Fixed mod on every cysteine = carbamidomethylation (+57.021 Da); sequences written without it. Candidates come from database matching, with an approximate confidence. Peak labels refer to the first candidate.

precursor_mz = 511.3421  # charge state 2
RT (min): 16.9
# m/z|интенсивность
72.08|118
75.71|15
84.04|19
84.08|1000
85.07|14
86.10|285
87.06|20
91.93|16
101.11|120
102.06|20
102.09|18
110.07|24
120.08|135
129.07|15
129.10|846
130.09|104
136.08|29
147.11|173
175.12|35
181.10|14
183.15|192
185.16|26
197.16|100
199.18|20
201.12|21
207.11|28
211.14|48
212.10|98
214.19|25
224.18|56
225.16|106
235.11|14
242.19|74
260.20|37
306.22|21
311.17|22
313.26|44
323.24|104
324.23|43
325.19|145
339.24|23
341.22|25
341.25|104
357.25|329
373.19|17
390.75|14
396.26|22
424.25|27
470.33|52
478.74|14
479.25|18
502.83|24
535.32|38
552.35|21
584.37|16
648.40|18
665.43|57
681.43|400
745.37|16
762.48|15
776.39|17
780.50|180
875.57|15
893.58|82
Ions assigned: 72.08 is Imm-V; 84.08 is Imm-K-NH3; 86.10 is Imm-L/I; 87.06 is Imm-N; 101.11 is a(1); 129.10 is y(1)-H2O; 130.09 is y(1)-NH3; 147.11 is y(1); 211.14 is b(4)-NH3 2+; 212.10 is PN internal; 214.19 is a(2); 224.18 is b(2)-H2O; 225.16 is b(2)-NH3; 242.19 is b(2); 260.20 is y(2); 311.17 is VPN internal; 313.26 is a(3); 323.24 is b(3)-H2O; 324.23 is b(3)-NH3; 325.19 is PNL internal; 339.24 is y(3)-H2O; 341.22 is y(6) 2+; 341.25 is b(3); 357.25 is y(3); 390.75 is y(7) 2+; 424.25 is LVPN internal; 470.33 is y(4); 502.83 is precursor-NH3 2+; 535.32 is b(5)-NH3; 552.35 is b(5); 584.37 is y(5); 648.40 is b(6)-NH3; 665.43 is b(6); 681.43 is y(6); 762.48 is b(7); 780.50 is y(7); 875.57 is b(8); 893.58 is y(8)
Candidate: KLVPNLPLK
Conf.: 99%
Mods: none; Molecular formula: C49H88N12O11; Calculated monoisotopic mass: 1020.6696 Da; Error: +0.1 ppm; Protein's organism: Tepidanaerobacter acetatoxydans; Precursor neutral mass: 1020.670 Da; Order not shown by the fragments: none

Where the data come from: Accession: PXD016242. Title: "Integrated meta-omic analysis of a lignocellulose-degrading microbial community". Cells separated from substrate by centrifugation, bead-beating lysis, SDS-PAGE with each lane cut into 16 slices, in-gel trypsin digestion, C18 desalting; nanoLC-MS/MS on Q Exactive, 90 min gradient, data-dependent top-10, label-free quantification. The sample: organism: SEM1b microbial consortium (Ruminiclostridium thermocellum, Coprothermobacter proteolyticus, Methanothermobacter thermautotrophicus and others); material: cells from culture; medium: spruce cellulose medium; time: 18 h. The proteins had been digested by trypsin. Measured on Q Exactive (HCD).